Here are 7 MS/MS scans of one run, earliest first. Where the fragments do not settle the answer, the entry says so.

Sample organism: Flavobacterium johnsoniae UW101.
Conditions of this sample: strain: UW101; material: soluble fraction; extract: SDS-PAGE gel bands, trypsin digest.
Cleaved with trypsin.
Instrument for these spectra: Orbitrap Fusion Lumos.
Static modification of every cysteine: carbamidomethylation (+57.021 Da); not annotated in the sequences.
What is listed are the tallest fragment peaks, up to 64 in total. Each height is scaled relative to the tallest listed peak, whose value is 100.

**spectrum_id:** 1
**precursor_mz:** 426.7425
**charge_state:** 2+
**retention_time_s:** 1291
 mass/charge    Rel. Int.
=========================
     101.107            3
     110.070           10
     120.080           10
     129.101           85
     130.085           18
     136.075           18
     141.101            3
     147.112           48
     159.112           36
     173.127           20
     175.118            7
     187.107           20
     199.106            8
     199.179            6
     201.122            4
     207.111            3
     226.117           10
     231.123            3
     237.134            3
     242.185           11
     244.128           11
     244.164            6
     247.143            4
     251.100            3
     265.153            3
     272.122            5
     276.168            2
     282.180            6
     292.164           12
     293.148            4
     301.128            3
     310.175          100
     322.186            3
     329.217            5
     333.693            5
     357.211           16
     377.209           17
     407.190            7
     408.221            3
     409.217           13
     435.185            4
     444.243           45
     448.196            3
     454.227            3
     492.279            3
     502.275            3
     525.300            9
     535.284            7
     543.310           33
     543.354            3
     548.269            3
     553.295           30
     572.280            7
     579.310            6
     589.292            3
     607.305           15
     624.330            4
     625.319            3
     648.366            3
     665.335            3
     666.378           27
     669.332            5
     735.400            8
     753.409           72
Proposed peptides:
1) VSLKDYK 90%
Modified residues: none
Chemical formula: C39H65N9O12
Precursor mass error: -5.6 ppm
Backbone bonds with an ion: 5 of 6
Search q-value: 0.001
Stretches of unproven order: K4-D5
Explained peaks:
* 101.107 = K immonium
* 129.101 = y1-H2O
* 130.085 = y1-NH3
* 136.075 = Y immonium
* 147.112 = y1
* 159.112 = a2
* 173.127 = int SL-CO
* 187.107 = b2
* 201.122 = int SL
* 242.185 = int LK
* 244.128 = int KD
* 282.180 = b3-H2O
* 292.164 = y2-H2O
* 293.148 = y2-NH3
* 310.175 = y2
* 329.217 = int SLK
* 333.693 = y5++
* 357.211 = int LKD
* 377.209 = y6++
* 407.190 = y3-H2O
* 444.243 = int SLKD
* 525.300 = b5-H2O
* 535.284 = y4-H2O
* 543.310 = b5
* 553.295 = y4
* 648.366 = y5-H2O
* 666.378 = y5
* 735.400 = y6-H2O
* 753.409 = y6

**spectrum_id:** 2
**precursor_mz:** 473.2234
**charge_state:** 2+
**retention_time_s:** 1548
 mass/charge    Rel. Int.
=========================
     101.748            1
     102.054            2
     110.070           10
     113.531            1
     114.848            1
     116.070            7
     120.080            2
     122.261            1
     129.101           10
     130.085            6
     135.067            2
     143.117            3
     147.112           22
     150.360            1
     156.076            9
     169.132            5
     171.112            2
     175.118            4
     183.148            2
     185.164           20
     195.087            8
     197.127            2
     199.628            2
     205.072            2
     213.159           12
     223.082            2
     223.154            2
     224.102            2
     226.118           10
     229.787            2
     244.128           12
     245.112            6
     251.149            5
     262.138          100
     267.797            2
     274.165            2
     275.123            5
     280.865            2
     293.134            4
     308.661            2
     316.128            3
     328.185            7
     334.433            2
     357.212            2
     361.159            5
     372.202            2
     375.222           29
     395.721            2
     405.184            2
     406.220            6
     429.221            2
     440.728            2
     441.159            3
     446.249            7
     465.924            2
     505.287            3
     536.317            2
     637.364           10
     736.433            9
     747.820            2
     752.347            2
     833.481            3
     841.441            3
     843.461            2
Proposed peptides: no reliable match

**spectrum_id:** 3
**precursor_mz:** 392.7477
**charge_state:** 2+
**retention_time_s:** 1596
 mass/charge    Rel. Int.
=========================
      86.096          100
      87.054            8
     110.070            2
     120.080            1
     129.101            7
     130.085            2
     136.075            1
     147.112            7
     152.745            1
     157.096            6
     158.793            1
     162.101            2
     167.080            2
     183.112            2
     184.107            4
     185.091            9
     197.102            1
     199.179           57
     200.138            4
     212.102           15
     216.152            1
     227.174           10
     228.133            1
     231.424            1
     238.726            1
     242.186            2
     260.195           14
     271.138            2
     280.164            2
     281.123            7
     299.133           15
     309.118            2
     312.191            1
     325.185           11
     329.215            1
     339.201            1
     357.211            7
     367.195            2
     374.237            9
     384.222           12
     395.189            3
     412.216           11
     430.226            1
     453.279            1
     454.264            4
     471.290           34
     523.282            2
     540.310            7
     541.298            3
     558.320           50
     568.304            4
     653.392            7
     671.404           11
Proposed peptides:
1) LLSPNLK 98%
Modified residues: none
Chemical formula: C36H65N9O10
Precursor mass error: -5.8 ppm
Backbone bonds with an ion: 6 of 6
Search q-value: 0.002
Stretches of unproven order: none
Explained peaks:
* 86.096 = L/I immonium
* 87.054 = N immonium
* 129.101 = y1-H2O
* 130.085 = y1-NH3
* 147.112 = y1
* 157.096 = int SP-CO
* 167.080 = int SP-H2O
* 184.107 = int PN-CO
* 185.091 = int SP
* 199.179 = a2
* 200.138 = int NL-CO
* 212.102 = int PN
* 227.174 = b2
* 228.133 = int NL
* 242.186 = y2-H2O
* 260.195 = y2
* 281.123 = int SPN-H2O
* 299.133 = int SPN
* 325.185 = int PNL
* 357.211 = y3-NH3
* 374.237 = y3
* 412.216 = int LSPN
* 453.279 = y4-H2O
* 454.264 = y4-NH3
* 471.290 = y4
* 540.310 = y5-H2O
* 541.298 = y5-NH3
* 558.320 = y5
* 653.392 = y6-H2O
* 671.404 = y6

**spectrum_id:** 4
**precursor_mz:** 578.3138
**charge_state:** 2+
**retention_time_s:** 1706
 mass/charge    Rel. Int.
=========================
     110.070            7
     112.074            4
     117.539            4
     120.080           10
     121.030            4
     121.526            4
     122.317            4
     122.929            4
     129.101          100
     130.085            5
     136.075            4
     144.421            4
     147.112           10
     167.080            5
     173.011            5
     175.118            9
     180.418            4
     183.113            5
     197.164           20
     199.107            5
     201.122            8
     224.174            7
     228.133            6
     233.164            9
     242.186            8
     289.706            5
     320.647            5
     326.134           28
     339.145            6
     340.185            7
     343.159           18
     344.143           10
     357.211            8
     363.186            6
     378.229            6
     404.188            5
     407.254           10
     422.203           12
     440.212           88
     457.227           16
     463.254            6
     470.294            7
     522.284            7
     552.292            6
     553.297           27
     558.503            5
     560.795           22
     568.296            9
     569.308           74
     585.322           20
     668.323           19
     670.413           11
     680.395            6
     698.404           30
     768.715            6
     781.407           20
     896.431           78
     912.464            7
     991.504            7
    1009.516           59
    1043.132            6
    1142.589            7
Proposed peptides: unidentified

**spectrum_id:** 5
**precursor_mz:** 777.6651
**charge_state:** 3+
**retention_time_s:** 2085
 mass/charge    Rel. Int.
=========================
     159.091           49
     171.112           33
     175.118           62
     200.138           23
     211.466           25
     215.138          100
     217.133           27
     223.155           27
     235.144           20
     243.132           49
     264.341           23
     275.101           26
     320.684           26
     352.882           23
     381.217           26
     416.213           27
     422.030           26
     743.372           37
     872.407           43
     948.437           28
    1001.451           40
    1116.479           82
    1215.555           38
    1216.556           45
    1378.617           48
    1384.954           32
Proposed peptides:
1) IEYGGSWCYVDEEHFFHR 90%
Modified residues: only the fixed ones
Chemical formula: C107H139N27O31S
Precursor mass error: -5.0 ppm
Backbone bonds with an ion: 8 of 17
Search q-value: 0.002
Stretches of unproven order: I1-E2, Y3-C8, H14-H17
Explained peaks:
* 159.091 = W immonium
* 175.118 = y1
* 215.138 = a2
* 243.132 = b2
* 743.372 = y5
* 872.407 = y6
* 1001.451 = y7
* 1116.479 = y8
* 1215.555 = y9
* 1216.556 = y9 M+1
* 1378.617 = y10

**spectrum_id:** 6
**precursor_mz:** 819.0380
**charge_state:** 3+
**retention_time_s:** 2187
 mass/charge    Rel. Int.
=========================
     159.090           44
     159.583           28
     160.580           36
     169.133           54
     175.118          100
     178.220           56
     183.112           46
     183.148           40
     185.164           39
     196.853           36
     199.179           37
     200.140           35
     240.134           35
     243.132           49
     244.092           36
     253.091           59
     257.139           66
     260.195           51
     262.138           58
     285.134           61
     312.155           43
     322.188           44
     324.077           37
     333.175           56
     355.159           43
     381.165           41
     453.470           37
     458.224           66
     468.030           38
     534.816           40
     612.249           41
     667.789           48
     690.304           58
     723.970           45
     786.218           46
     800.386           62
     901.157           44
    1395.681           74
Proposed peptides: no reliable match

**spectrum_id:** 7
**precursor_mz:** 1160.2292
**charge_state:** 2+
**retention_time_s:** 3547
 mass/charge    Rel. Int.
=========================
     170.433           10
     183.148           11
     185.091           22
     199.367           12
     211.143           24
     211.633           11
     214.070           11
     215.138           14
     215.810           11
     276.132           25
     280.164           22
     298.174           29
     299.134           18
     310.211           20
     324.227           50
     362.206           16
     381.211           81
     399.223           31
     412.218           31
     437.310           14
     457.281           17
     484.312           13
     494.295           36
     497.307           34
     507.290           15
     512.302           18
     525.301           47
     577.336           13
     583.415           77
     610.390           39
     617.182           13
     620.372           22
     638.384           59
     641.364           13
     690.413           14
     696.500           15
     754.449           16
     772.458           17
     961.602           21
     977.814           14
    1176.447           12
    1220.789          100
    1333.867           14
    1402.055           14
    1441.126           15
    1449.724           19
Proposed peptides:
1) TIPSLTIFLLPGGSLLLPILIK 90%
Modified residues: none
Chemical formula: C114H195N23O27
Precursor mass error: -6.6 ppm
Backbone bonds with an ion: 7 of 21
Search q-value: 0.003
Stretches of unproven order: T1-I2, P3-S4, T6-L9, P11-L16, P18-K22
Explained peaks:
* 215.138 = b2
* 280.164 = int IPS-H2O
* 298.174 = int IPS
* 299.134 = int PGGS
* 324.227 = int LLP
* 362.206 = int TIF
* 381.211 = b4-H2O
* 399.223 = b4
* 412.218 = int PGGSL
* 437.310 = int LLLP
* 484.312 = a5
* 494.295 = b5-H2O
* 512.302 = b5
* 525.301 = int PGGSLL
* 583.415 = y5
* 696.500 = y6
* 1220.789 = y12
* 1333.867 = y13